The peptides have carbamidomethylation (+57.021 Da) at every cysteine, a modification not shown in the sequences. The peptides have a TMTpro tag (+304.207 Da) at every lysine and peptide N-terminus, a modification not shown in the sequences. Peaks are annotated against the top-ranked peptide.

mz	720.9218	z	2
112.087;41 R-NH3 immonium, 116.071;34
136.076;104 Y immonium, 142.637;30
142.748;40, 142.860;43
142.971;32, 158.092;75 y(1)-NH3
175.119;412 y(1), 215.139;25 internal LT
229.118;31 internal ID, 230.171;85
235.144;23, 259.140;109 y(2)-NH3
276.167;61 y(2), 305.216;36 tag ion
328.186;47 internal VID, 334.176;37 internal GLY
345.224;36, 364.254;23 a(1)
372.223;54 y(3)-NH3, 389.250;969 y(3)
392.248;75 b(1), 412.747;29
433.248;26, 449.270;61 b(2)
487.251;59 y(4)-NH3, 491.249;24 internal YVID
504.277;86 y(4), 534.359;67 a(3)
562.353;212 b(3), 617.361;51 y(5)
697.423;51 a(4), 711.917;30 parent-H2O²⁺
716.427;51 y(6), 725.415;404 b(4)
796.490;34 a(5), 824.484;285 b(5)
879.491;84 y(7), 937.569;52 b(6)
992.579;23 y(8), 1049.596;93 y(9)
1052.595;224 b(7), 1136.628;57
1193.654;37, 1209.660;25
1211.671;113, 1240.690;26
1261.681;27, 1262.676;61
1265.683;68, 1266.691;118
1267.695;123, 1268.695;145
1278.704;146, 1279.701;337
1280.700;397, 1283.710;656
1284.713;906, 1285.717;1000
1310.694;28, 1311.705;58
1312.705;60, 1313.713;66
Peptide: SGLYVIDLTR
Confidence: 0.99
Mods: only the fixed ones; Chemical formula: C59[13C]7H110N14[15N]2O19; Mass error: -1.3 ppm; Matched intensity: 45%; Cleavages seen: 9 of 9; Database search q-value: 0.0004; Organism: Homo sapiens; Measured neutral mass: 1439.829 Da

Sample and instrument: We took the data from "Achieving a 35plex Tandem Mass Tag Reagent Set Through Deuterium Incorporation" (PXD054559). Organism(s): Homo sapiens. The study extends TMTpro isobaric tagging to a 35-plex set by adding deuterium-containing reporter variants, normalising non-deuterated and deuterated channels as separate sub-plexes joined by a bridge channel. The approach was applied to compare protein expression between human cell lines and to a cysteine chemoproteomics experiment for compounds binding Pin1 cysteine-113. Sample conditions: material: cells. The protein sample was treated with trypsin for digestion. Peptide fragmentation: HCD.